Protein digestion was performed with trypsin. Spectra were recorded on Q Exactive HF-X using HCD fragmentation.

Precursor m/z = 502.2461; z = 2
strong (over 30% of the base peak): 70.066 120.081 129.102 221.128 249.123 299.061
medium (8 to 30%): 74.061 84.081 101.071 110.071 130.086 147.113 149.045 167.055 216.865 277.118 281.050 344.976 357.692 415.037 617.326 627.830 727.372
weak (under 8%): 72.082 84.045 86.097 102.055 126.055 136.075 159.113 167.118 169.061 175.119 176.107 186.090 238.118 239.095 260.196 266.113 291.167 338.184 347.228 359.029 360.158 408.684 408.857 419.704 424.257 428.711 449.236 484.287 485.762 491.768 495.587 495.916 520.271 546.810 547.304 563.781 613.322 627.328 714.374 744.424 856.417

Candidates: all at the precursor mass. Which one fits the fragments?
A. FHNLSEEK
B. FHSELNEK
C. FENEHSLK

Best fit: C
Match counts for b and y ions: 3 for A, 3 for B and 8 for C.

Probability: 0.99
Peaks accounted for:
147.11,y1
260.20,y2
347.23,y3
484.29,y4
727.37,y6
856.42,y7
428.71,y7^2
277.12,b2
129.10,y1-H2O
130.09,y1-NH3
419.70,y7-H2O^2
249.12,a2
338.18,int. HSL
84.05,immonium E-H2O
84.08,immonium K-NH3
86.10,immonium L/I
102.06,immonium E
110.07,immonium H
120.08,immonium F